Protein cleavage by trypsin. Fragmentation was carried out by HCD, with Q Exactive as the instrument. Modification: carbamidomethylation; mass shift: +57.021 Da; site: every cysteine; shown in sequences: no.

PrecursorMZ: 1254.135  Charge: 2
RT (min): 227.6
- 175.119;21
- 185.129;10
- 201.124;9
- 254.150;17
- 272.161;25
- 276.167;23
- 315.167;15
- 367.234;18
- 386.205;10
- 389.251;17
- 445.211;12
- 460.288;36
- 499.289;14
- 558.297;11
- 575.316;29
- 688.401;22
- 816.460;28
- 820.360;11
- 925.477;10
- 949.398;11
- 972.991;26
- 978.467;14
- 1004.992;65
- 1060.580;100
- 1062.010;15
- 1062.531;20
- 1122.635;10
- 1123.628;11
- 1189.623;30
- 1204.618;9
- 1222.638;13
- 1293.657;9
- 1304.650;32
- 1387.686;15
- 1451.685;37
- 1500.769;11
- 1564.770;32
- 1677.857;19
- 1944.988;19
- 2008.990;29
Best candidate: ALSINPSM[+15.9949]LLM[+15.9949]DEPFGALDALTR, high
Mods: oxidation on M8 and oxidation on M11
Matched intensity: 86%
Bonds covered: 17 of 22
Neutral mass: 2506.255 Da
Annotated peaks:
| m/z | ion |
|---|---|
| 175.119 | y1 |
| 185.129 | b2 |
| 201.124 | internal LS |
| 254.150 | b3-H2O |
| 272.161 | b3 |
| 276.167 | y2 |
| 315.167 | internal SIN |
| 367.234 | b4-H2O |
| 389.251 | y3 |
| 445.211 | internal PSM[+15.9949]L |
| 460.288 | y4 |
| 499.289 | b5 |
| 558.297 | internal PSM[+15.9949]LL |
| 575.316 | y5 |
| 688.401 | y6 |
| 816.460 | y8 |
| 925.477 | b9-H2O |
| 972.991 | y18-CH4SO 2+ |
| 1004.992 | y18 2+ |
| 1060.580 | y10 |
| 1062.010 | y19 2+ |
| 1189.623 | y11 |
| 1304.650 | y12 |
| 1387.686 | y13-CH4SO |
| 1451.685 | y13 |
| 1500.769 | y14-CH4SO |
| 1564.770 | y14 |
| 1677.857 | y15 |
| 1944.988 | y18-CH4SO |
| 2008.990 | y18 |